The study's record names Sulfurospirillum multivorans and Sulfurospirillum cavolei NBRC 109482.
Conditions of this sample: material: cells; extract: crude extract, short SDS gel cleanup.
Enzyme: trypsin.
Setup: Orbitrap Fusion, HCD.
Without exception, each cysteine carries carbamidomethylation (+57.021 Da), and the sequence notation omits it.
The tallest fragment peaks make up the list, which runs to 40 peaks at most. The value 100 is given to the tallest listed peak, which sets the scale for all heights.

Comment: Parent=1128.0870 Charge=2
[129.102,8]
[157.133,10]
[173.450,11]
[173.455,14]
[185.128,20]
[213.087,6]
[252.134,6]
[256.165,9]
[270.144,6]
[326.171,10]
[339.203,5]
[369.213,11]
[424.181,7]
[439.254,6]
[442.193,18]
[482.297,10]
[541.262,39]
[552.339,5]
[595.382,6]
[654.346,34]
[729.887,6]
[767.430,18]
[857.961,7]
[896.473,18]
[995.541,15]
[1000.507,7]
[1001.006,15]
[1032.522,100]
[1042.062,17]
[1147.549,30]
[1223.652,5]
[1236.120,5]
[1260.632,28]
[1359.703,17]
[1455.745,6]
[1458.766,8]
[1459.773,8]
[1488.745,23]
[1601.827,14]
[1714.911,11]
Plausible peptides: {"GDPTAVLLEVLDPEQNNKFR": "90%"}
Formula: C99H159N27O33; Monoisotopic mass: 2254.1594 Da; Cleavages seen: 9 of 19; Protein match: Lon protease (lon, A0AA86AM78); Precursor neutral mass: 2254.159 Da
Fragment annotation:
[129.102,8] n/a
[157.133,10] n/a
[173.450,11] n/a
[173.455,14] n/a
[185.128,20] n/a
[213.087,6] internal DP
[252.134,6] internal PTA-H2O
[256.165,9] n/a
[270.144,6] internal PTA
[326.171,10] internal LDP
[339.203,5] n/a
[369.213,11] internal PTAV
[424.181,7] b5-H2O
[439.254,6] n/a
[442.193,18] b5
[482.297,10] internal PTAVL
[541.262,39] b6
[552.339,5] n/a
[595.382,6] internal PTAVLL
[654.346,34] b7
[729.887,6] n/a
[767.430,18] b8
[857.961,7] y14++
[896.473,18] b9
[995.541,15] b10
[1000.507,7] n/a
[1001.006,15] n/a
[1032.522,100] y8
[1042.062,17] y18++
[1147.549,30] y9
[1223.652,5] b12
[1236.120,5] n/a
[1260.632,28] y10
[1359.703,17] y11
[1455.745,6] n/a
[1458.766,8] n/a
[1459.773,8] n/a
[1488.745,23] y12
[1601.827,14] y13
[1714.911,11] y14